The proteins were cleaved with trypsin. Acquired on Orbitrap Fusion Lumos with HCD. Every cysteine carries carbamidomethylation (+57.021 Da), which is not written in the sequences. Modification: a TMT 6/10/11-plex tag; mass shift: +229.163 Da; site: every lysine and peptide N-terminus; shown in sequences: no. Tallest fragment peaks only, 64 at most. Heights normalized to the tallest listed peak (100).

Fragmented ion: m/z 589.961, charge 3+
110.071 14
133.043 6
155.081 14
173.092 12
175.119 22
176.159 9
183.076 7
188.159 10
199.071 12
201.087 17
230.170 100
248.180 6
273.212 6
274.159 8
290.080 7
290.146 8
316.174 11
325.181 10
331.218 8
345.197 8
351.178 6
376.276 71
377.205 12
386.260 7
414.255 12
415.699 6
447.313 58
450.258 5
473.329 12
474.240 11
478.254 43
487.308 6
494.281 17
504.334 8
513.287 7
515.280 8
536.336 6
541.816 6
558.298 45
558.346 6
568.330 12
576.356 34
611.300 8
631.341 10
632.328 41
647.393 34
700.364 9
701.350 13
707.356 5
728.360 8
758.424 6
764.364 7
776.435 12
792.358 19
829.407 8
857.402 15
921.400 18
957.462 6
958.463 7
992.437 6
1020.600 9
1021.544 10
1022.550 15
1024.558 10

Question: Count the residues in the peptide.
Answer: 12 residues.

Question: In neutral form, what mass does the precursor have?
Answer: 1766.861 Da [(m/z − 1.00728) × 3].

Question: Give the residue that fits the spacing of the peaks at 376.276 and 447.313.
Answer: The separation is 71.037, consistent with alanine (A) at residue mass 71.037.

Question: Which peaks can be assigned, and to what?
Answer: 376.276: y1 +K, 447.313: y2 +A, 576.356: y3 +E, 647.393: y4 +A, 776.435: y5 +E, 377.205: b1 +M(ox), 478.254: b2 +T, 632.328: b4 +PG, 792.358: b5 +C, 921.400: b6 +E, 992.437: b7 +A, 558.346: y3-H2O, 758.424: y5-H2O, 414.255: b2-CH4SO, 568.330: b4-CH4SO, 728.360: b5-CH4SO, 857.402: b6-CH4SO, 450.258: a2, 764.364: a5, 133.043: imm. C(cam), 230.170: cleaved tag

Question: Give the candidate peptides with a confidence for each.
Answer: M(ox)TPGCEAEAEAK (99%)